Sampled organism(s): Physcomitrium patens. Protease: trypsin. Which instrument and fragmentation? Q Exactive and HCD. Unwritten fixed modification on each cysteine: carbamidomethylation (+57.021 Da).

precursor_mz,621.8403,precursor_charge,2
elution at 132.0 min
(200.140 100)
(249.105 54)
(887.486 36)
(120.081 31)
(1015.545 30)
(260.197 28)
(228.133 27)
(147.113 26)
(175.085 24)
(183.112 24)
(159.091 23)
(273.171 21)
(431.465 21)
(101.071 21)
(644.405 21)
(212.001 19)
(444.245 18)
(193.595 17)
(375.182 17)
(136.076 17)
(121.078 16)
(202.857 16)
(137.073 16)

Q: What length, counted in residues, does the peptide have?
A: Peptide length = 11 residues.

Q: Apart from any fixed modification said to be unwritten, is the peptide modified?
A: None.

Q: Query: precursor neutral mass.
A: Neutral mass: 1241.666 Da; formula: (m/z − 1.00728) × 2.

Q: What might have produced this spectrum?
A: NLQNEAEAILK 99%

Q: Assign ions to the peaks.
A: y1 147.113 | y2 260.197 | y6 644.405 | y8 887.486 | y8++ 444.245 | y9 1015.545 | b2 228.133 | a2 200.140 | imm(Q) 101.071

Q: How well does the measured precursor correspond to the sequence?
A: Referenced to the computed m/z of 621.8381, the error is +3.6 ppm.

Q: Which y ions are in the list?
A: y1, y2, y6, y8 and y9.

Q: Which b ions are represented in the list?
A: b2.